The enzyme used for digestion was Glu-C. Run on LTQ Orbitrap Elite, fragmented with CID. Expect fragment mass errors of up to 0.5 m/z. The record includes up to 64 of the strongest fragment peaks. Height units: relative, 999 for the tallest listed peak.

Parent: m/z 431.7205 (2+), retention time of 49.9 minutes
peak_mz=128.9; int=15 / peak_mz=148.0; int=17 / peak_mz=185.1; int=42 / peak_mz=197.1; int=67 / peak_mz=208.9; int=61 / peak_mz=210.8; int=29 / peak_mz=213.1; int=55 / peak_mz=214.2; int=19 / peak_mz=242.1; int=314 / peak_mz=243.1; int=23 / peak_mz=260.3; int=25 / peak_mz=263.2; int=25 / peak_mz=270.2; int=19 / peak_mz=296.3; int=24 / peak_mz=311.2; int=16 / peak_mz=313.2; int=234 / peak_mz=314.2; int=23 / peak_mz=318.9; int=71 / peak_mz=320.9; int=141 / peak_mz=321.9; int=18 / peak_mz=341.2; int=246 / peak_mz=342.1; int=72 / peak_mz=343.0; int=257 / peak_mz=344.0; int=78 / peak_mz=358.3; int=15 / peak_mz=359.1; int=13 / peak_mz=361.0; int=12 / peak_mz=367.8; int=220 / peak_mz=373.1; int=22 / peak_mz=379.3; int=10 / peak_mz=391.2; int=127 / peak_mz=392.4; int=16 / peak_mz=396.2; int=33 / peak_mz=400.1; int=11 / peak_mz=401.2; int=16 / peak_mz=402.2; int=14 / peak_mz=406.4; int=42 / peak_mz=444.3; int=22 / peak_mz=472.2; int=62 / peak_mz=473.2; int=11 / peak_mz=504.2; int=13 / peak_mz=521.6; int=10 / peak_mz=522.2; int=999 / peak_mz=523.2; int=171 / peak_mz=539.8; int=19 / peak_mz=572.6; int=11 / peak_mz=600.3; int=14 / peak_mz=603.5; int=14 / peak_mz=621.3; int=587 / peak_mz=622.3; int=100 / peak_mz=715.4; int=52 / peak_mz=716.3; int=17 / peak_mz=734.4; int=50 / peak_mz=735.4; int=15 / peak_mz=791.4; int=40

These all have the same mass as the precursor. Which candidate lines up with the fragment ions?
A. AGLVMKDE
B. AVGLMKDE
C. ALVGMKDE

A, sequence AGLVMKDE.

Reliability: very strong, 99%
Peak labels: 242.1 [b3+]; 263.2 [y2+]; 313.2 [a4+]; 341.2 [b4+]; 367.8 [y6++]; 373.1 [y3-H2O+]; 391.2 [y3+]; 396.2 [y7++]; 444.3 [a5+]; 472.2 [b5+]; 473.2 [b5+ isotope]; 522.2 [y4+]; 523.2 [y4+ isotope]; 621.3 [y5+]; 622.3 [y5+ isotope]; 715.4 [b7+]; 734.4 [y6+]; 735.4 [y6+ isotope]; 791.4 [y7+]